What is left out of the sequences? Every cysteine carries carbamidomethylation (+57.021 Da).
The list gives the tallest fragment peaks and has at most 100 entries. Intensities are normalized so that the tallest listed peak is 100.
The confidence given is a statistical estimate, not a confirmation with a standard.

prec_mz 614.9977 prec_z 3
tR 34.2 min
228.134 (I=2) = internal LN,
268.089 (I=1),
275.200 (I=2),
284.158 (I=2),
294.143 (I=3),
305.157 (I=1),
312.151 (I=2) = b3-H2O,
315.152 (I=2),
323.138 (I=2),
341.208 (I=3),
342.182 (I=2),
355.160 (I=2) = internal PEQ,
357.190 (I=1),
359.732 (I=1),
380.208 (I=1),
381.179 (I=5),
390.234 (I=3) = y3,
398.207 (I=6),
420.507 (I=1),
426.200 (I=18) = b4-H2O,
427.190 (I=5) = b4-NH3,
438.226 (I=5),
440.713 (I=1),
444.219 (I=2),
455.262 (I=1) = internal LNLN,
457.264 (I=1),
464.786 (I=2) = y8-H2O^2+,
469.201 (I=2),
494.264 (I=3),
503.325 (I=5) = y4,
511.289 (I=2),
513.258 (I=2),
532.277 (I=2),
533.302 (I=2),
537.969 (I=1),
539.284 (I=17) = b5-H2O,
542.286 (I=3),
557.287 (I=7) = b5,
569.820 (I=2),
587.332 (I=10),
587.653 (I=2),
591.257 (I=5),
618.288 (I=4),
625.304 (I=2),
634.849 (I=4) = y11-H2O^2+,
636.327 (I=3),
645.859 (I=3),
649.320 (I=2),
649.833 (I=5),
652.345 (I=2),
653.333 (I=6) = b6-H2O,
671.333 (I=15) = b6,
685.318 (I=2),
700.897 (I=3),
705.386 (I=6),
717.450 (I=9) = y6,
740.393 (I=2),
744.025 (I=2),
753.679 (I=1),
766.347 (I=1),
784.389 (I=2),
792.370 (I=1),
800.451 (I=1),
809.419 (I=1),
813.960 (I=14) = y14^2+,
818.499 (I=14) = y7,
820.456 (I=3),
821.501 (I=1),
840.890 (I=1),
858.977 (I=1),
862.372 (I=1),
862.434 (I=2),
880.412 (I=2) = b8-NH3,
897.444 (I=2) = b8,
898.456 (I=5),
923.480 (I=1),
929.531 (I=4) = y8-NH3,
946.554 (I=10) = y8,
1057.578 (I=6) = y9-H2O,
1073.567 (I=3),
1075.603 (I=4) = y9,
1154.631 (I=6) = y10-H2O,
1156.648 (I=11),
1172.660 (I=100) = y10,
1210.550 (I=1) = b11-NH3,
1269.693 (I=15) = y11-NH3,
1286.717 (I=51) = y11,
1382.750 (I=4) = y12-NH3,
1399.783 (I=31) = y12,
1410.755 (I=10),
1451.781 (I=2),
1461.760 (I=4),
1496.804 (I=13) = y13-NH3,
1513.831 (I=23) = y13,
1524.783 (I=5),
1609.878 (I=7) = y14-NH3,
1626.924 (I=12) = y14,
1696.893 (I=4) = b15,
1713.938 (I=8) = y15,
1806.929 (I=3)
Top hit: ESLNLNPEQTTLLDKK - high, 99%
PTMs: none; Mass error: -1.2 ppm; Cleavages seen: 13 of 15; From protein: Peptidase M3 (BKM63_03490, A0A1J7BXC1); Protein's organism: Flavobacterium johnsoniae; Neutral mass: 1841.971 Da; Residues the ladder does not order: T11-L12, D14-K15

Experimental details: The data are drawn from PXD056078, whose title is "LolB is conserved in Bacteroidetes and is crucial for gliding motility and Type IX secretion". The biological material was derived from Flavobacterium johnsoniae. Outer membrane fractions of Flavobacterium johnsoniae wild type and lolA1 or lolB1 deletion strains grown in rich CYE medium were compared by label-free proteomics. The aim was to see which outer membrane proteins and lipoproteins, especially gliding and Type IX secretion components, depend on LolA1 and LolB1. Enzyme: trypsin. Analysis was carried out on timsTOF Pro.